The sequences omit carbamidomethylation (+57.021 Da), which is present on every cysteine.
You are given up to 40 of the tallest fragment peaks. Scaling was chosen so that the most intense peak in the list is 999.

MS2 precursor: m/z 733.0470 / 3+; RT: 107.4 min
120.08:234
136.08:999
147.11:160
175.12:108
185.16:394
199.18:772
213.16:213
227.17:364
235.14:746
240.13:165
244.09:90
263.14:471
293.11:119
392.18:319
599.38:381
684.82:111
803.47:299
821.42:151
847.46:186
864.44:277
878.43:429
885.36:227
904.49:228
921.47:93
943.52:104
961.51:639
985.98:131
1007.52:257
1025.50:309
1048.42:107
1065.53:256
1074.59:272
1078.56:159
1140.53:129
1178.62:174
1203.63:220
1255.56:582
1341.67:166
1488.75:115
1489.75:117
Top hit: LIENPAAFYITFDNKEVGR
Conf.: 0.90
Could also be: none
Modified residues: none | Molecular formula: C101H153N25O30 | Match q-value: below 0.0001 | Precursor neutral mass: 2196.119 Da | Order not shown by the fragments: P5-A7, T11-G18
Interpreted peaks: [(120.08, "imm(F)"), (136.08, "imm(Y)"), (175.12, "y1"), (199.18, "a2"), (227.17, "b2"), (240.13, "internal-PAA"), (864.44, "y15++"), (921.47, "y16++"), (985.98, "y17++"), (1065.53, "y9"), (1178.62, "y10"), (1341.67, "y11"), (1488.75, "y12"), (1489.75, "y12 isotope")]
Likely interfering peptide: YVEGGSYEYAAGM[Oxidation]GFPELIK, 3+, precursor 733.00. Ions: y1 147.11, b2 263.14, b3 392.18, y5 599.38, y7 803.47, b8 885.36, y9 1007.52, b9 1048.42, y10 1078.56

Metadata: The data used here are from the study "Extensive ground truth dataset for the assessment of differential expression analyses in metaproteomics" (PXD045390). The peptides come from proteins digested with trypsin. MS2 spectra: HCD, acquired on Orbitrap Exploris 480.